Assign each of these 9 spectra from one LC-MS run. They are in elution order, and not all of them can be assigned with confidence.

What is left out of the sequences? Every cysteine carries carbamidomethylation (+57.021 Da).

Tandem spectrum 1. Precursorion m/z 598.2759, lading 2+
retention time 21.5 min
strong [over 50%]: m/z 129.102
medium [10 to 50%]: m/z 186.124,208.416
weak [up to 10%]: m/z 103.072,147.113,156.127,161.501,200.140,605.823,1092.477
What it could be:
#1 KGCISVDECK 0.60
Interpreted peaks: 147.113 [y1+] | 186.124 [b2+] | 129.102 [y1-H2O+]

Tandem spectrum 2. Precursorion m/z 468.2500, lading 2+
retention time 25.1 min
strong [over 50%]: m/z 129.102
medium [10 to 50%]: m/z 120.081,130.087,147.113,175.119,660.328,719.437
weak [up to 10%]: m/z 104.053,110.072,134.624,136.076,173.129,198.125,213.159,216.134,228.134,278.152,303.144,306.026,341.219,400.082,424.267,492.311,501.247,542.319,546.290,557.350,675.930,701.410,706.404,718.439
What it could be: no peptide assigned

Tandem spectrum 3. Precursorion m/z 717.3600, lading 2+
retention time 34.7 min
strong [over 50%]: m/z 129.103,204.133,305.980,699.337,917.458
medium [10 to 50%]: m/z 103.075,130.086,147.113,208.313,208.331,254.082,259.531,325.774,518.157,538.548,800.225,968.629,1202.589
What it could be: not identified

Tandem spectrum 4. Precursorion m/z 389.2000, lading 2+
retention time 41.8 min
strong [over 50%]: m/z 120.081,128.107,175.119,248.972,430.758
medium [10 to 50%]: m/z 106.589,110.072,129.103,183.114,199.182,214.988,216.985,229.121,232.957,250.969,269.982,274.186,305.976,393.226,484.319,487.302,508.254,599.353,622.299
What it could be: unknown

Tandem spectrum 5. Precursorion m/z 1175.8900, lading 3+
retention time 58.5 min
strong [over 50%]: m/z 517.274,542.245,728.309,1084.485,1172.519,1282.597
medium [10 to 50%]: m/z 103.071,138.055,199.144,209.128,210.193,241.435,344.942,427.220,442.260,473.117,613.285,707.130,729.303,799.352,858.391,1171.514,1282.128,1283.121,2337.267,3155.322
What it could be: unknown

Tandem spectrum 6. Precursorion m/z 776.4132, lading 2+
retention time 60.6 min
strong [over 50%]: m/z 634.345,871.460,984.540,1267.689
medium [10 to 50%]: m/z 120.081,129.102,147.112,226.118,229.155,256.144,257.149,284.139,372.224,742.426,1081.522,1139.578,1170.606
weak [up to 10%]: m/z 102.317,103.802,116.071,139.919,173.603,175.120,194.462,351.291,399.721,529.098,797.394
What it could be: no confident match

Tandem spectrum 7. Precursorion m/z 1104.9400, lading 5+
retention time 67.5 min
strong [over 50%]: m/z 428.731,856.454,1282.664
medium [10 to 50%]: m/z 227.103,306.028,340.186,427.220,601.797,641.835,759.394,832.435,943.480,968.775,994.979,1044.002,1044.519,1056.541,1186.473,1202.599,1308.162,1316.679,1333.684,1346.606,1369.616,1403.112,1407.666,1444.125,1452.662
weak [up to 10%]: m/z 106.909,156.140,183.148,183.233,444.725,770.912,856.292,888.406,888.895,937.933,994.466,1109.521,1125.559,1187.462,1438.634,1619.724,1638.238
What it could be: not identified

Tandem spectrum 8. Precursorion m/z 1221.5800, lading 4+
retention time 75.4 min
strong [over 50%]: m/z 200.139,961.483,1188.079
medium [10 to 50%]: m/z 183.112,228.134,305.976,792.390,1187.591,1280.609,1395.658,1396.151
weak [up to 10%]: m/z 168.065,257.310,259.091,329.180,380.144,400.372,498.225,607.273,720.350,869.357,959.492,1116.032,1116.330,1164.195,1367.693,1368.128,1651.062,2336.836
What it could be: unknown

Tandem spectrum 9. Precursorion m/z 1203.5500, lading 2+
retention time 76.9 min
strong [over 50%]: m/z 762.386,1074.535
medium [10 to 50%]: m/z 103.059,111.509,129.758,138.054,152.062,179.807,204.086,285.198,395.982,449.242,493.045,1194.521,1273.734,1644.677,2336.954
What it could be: unassigned

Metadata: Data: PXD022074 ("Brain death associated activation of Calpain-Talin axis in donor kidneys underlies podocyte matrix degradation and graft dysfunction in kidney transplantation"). Derived from Homo sapiens. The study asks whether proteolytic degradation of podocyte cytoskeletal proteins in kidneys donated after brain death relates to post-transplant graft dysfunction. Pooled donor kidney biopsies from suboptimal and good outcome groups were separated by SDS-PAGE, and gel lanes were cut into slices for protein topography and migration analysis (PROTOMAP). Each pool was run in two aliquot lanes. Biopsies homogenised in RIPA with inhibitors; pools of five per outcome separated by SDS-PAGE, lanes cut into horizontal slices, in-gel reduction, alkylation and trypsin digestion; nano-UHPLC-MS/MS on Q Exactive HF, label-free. Sample conditions: run type: fraction series; material: kidney cortex biopsy, pooled; fraction: gel slice 07. Cleavage enzyme: trypsin. Instrument used: Q Exactive HF.